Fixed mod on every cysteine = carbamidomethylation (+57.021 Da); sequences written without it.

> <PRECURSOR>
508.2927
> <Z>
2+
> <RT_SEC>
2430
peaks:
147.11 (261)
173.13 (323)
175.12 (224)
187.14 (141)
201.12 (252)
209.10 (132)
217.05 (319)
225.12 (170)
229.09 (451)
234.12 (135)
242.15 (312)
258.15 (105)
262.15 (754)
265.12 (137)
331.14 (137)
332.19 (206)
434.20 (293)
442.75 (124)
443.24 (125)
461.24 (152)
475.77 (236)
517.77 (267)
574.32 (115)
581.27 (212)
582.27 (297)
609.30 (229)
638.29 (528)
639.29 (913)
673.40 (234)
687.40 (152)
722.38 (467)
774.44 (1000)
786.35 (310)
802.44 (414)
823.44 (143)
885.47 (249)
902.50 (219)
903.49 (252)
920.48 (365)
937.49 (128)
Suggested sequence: IQSLLEGQK
ID confidence: 0.99
Molecular formula: C44H78N12O15 | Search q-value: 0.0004 | Neutral mass: 1014.571 Da | Order not shown by the fragments: G7-Q8
Peak assignments:
147.11 y1
332.19 y3
461.24 y4
574.32 y5
687.40 y6
774.44 y7
902.50 y8
242.15 b2
258.15 y2-NH3
885.47 y8-NH3
442.75 y8-H2O^2
443.24 y8-NH3^2
225.12 b2-NH3
903.49 y8 13C
Further peaks fit a co-eluting peptide: GGNFGFGDSR/2 at m/z 507.23, with y1 175.12, b3 229.09, y2 262.15, y4 434.20, y5 581.27, y6 638.29

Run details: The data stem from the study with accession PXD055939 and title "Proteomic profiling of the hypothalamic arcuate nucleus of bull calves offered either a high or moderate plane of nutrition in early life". The biological source of the sample is Bos taurus. Experimental condition: material: hypothalamic arcuate nucleus. The peptides result from digestion with trypsin. The mass spectrometer used was Q Exactive HF, with HCD as the fragmentation method.